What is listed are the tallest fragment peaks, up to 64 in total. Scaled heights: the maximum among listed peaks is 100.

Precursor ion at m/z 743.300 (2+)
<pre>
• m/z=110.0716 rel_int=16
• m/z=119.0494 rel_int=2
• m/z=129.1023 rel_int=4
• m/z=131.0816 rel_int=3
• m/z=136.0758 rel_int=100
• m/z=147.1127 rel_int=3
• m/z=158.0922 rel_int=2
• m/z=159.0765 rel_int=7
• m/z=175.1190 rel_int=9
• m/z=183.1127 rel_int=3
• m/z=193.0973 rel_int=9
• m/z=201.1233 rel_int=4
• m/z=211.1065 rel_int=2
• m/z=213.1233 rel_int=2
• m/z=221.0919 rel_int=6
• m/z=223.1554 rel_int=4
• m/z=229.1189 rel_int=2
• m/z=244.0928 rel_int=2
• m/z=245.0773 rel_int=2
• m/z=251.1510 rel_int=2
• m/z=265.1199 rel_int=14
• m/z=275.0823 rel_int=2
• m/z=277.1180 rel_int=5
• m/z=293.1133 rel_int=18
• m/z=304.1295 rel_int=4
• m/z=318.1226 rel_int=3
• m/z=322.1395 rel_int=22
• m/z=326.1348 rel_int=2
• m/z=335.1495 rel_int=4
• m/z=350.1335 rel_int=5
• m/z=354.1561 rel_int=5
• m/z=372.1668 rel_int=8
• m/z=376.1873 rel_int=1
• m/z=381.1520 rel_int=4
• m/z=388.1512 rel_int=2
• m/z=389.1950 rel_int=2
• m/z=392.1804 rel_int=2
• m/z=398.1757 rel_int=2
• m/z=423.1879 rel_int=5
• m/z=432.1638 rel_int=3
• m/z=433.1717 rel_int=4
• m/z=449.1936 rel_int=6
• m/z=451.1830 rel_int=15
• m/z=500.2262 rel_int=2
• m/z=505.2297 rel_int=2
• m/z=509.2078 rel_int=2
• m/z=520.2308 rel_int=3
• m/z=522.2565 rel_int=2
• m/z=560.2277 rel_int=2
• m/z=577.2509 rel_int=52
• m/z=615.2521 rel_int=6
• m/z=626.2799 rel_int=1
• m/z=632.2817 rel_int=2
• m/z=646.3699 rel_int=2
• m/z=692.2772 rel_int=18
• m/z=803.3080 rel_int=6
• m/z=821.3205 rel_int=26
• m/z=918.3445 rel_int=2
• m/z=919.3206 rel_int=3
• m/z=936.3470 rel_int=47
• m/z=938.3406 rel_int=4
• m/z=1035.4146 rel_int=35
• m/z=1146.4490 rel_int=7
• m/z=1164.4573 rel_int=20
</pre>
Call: TGYEVDEDGANC[Carbamidomethyl]R
Posterior probability: 0.99
Mods: carbamidomethylation on C12
Chemical formula: C58H88N18O26S
Matched intensity: 85%
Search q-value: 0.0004
Neutral mass: 1484.585 Da
Residues whose order the peaks leave open: T1-G2
Peak identities: y1 = 175.12, y2 = 335.15, y3 = 449.19, y4 = 520.23, y5 = 577.25, y6 = 692.28, y7 = 821.32, y8 = 936.35, y9 = 1035.41, y10 = 1164.46, b2 = 159.08, b3 = 322.14, b4 = 451.18, y1-NH3 = 158.09, y2-NH3 = 318.12, y3-NH3 = 432.16, y5-NH3 = 560.23, y7-H2O = 803.31, y8-H2O = 918.34, y8-NH3 = 919.32, y9-H2O++ = 509.21, y10-H2O = 1146.45, b3-H2O = 304.13, b4-H2O = 433.17, a2 = 131.08, a4 = 423.19, int(GY-CO) = 193.10, int(EV-CO) = 201.12, int(EV-H2O) = 211.11, int(GY) = 221.09, int(EV) = 229.12, int(DGA) = 244.09, int(DE) = 245.08, int(YE-CO) = 265.12, int(NC[Carbamidomethyl]) = 275.08, int(YE) = 293.11, int(GYE) = 350.13, int(YEV) = 392.18, imm. Y = 136.08

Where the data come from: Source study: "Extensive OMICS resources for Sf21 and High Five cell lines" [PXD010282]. The study covers Spodoptera frugiperda and Trichoplusia ni. Conditions of this sample: strain: Sf21; material: cells; extract: tryptic peptides, high pH reversed-phase prefractionated; method: MaxQuant Andromeda peak list, HCD FTMS. The proteins had been digested by trypsin. Fragment peaks have been charge-reduced to 1+ wherever their charge could be determined.